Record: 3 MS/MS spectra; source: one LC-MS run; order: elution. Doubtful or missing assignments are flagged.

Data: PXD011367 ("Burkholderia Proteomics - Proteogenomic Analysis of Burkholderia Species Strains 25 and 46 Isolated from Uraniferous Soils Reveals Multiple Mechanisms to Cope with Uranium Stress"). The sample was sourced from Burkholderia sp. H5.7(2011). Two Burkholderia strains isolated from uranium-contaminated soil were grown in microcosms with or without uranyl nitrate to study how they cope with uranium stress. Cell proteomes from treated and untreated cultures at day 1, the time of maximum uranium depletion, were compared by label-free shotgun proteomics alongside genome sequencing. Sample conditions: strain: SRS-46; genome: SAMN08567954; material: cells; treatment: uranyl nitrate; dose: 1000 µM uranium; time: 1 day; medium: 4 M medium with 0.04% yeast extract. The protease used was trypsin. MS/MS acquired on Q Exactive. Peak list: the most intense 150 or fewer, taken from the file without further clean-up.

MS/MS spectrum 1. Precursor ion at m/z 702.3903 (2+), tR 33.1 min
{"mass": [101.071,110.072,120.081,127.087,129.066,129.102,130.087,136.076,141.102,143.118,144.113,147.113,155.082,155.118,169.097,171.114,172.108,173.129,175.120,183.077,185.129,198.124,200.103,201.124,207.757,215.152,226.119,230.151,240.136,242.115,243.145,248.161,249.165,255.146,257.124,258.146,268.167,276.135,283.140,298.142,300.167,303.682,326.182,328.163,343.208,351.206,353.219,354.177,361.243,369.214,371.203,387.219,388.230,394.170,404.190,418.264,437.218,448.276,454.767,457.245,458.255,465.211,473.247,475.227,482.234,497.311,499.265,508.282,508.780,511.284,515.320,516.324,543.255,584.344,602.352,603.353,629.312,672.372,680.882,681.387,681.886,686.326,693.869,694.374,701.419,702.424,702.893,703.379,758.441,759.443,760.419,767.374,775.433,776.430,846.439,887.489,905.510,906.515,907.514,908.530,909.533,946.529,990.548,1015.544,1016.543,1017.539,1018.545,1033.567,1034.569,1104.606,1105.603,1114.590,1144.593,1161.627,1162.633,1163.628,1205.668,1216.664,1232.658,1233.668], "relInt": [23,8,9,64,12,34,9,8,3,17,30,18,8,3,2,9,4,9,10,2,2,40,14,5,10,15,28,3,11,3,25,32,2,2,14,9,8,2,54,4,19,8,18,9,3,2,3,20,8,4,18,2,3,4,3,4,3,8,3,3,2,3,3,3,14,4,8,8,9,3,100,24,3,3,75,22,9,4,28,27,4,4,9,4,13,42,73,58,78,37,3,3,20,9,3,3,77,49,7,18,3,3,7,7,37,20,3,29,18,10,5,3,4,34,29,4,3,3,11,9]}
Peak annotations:
| m/z | ion |
|---|---|
| 147.11 | y(1) |
| 248.16 | y(2) |
| 361.24 | y(3) |
| 418.26 | y(4) |
| 515.32 | y(5) |
| 602.35 | y(6) |
| 758.44 | y(8) |
| 905.51 | y(9) |
| 1033.57 | y(10) |
| 1104.61 | y(11) |
| 1161.63 | y(12) |
| 1232.66 | y(13) |
| 243.15 | b(2) |
| 300.17 | b(3) |
| 371.20 | b(4) |
| 499.27 | b(5) |
| 129.10 | y(1)-18 |
| 130.09 | y(1)-17 |
| 230.15 | y(2)-18 |
| 497.31 | y(5)-18 |
| 584.34 | y(6)-18 |
| 1016.54 | y(10)-17 |
| 508.28 | y(10)-18(2+) |
| 508.78 | y(10)-17(2+) |
| 1144.59 | y(12)-17 |
| 226.12 | b(2)-17 |
| 283.14 | b(3)-17 |
| 354.18 | b(4)-17 |
| 482.23 | b(5)-17 |
| 686.33 | b(7)-17 |
| 144.11 | a(1) |
| 215.15 | a(2) |
| 343.21 | a(4) |
| 693.87 | prec-17(2+) |
| 127.09 | int(PG-28) |
| 129.07 | int(AG) |
| 143.12 | int(GL-28) |
| 155.08 | int(PG) |
| 171.11 | int(GL) |
| 172.11 | int(AQ-28) |
| 200.10 | int(AQ) |
| 242.12 | int(SPG) |
| 257.12 | int(GAQ) |
| 268.17 | int(PGL) |
| 276.14 | int(QF) |
| 328.16 | int(AGAQ) |
| 369.21 | int(PGLT) |
| 404.19 | int(GAQF) |
| 101.07 | immonium Q |
| 120.08 | immonium F |
| 249.17 | y(2) 13C |
| 516.32 | y(5) 13C |
| 603.35 | y(6) 13C |
| 694.37 | prec-17(2+) 13C |
| 759.44 | y(8) 13C |
| 906.52 | y(9) 13C |
| 907.51 | y(9) 13C2 |
| 1017.54 | y(10)-17 13C |
| 1018.55 | y(10)-17 13C2 |
| 1034.57 | y(10) 13C |
| 1105.60 | y(11) 13C |
| 1162.63 | y(12) 13C |
| 1163.63 | y(12) 13C2 |
| 1233.67 | y(13) 13C |
Suggested sequence: K[Carbamyl]AGAQFGVSPGLTK
Match probability: 0.90
Elemental formula: C62H102N18O19 | Calculated monoisotopic mass: 1402.7569 Da | Order not fixed by the main ion series: G7-V8

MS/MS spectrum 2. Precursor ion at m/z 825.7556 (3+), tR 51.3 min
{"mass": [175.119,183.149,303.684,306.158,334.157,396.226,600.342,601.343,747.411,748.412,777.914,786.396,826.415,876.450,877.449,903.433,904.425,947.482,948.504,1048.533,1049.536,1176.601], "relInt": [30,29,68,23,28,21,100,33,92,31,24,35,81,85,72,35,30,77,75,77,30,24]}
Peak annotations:
| m/z | ion |
|---|---|
| 175.12 | y(1) |
| 600.34 | y(5) |
| 747.41 | y(6) |
| 876.45 | y(7) |
| 947.48 | y(8) |
| 1048.53 | y(9) |
| 1176.60 | y(10) |
| 786.40 | y(14)(2+) |
| 334.16 | b(2) |
| 903.43 | b(7) |
| 306.16 | a(2) |
| 601.34 | y(5) 13C |
| 748.41 | y(6) 13C |
| 877.45 | y(7) 13C |
| 1049.54 | y(9) 13C |
Suggested sequence: WFIENNVPIGQQTAEFPQSLR at M+1
Match probability: 0.80
Alternative assignments: WFIEN[Deamidated]NVPIGQQTAEFPQSLR (prob. 0.05)
Source protein: Type IV secretion protein Rhs (WJ35_11300, A0A1B4LEJ1)

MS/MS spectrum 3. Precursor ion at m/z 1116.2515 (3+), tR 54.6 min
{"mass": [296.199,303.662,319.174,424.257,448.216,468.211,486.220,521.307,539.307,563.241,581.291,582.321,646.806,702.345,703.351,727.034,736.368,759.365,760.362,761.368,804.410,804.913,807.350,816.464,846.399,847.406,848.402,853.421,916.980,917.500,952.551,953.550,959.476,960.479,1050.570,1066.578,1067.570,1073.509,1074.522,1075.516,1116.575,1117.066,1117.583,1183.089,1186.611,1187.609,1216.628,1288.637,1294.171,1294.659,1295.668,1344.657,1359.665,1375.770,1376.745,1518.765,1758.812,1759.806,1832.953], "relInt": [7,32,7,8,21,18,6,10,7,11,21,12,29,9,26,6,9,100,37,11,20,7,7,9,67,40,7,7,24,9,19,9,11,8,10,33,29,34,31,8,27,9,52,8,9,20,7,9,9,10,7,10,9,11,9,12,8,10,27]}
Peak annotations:
| m/z | ion |
|---|---|
| 448.22 | y(3) |
| 563.24 | y(4) |
| 759.37 | y(6) |
| 846.40 | y(7) |
| 959.48 | y(8) |
| 1073.51 | y(9) |
| 1186.61 | y(10) |
| 1344.66 | y(12) |
| 1758.81 | y(16) |
| 539.31 | b(6) |
| 952.55 | b(10) |
| 1066.58 | b(11) |
| 1375.77 | b(14) |
| 521.31 | b(6)-18 |
| 424.26 | int(NPLV) |
| 760.36 | y(6) 13C |
| 761.37 | y(6) 13C2 |
| 847.41 | y(7) 13C |
| 848.40 | y(7) 13C2 |
| 953.55 | b(10) 13C |
| 960.48 | y(8) 13C |
| 1074.52 | y(9) 13C |
| 1075.52 | y(9) 13C2 |
| 1759.81 | y(16) 13C |
Suggested sequence: GPLGTITQAINPLVNVANNDGTLNLSPVDE[Carbamidomethyl]SR
Match probability: 0.25